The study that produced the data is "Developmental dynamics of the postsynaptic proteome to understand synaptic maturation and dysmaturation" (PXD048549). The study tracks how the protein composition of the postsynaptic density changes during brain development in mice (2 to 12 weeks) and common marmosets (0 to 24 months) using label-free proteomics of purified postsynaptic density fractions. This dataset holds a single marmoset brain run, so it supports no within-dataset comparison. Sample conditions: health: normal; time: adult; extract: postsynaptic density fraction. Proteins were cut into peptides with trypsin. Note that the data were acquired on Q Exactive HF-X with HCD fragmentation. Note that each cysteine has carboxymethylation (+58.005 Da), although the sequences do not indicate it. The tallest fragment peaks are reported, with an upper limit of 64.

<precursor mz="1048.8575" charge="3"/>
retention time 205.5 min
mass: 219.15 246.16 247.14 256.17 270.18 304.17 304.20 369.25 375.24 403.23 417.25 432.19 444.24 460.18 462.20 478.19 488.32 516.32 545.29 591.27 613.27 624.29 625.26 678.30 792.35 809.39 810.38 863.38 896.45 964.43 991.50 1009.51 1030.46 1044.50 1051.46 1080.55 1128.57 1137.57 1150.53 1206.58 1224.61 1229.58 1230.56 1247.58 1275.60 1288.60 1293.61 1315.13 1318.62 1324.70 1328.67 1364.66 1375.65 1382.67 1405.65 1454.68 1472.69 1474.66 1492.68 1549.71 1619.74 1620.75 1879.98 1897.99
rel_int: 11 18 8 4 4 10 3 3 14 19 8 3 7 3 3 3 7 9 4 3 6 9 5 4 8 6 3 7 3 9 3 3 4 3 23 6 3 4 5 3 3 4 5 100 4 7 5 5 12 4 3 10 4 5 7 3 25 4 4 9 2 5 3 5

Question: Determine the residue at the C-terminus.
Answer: Arginine (R)

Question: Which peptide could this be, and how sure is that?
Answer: FVGVIPQYHSPVSLAGSSAPVSTANSTEDAR
Probability correct: 99%
Other contenders: none found

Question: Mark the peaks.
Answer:
* 219.15 = a2
* 246.16 = y2
* 247.14 = b2
* 256.17 = internal VGV
* 270.18 = internal GVI
* 304.17 = b3
* 369.25 = internal VGVI
* 375.24 = a4
* 403.23 = b4
* 488.32 = a5
* 516.32 = b5
* 591.27 = y5
* 613.27 = internal PQYHS
* 624.29 = y12^2+
* 678.30 = y6
* 792.35 = y7
* 863.38 = y8
* 964.43 = y9
* 1051.46 = y10
* 1128.57 = b10
* 1150.53 = y11
* 1229.58 = y12-H2O
* 1230.56 = y12-NH3
* 1247.58 = y12
* 1315.13 = y26^2+
* 1318.62 = y13
* 1324.70 = b12
* 1405.65 = y14
* 1492.68 = y15
* 1549.71 = y16
* 1620.75 = y17
* 1879.98 = b19-H2O
* 1897.99 = b19

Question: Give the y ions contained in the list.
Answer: y2, y5, y6, y7, y8, y9, y10, y11, y12, y13, y14, y15, y16, y17 and y26.

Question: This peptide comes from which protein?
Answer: Raftlin, lipid raft linker 1 (RFTN1, A0A8I3WKS5, Callithrix jacchus), residues 158 to 188.

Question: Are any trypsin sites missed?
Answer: None were missed.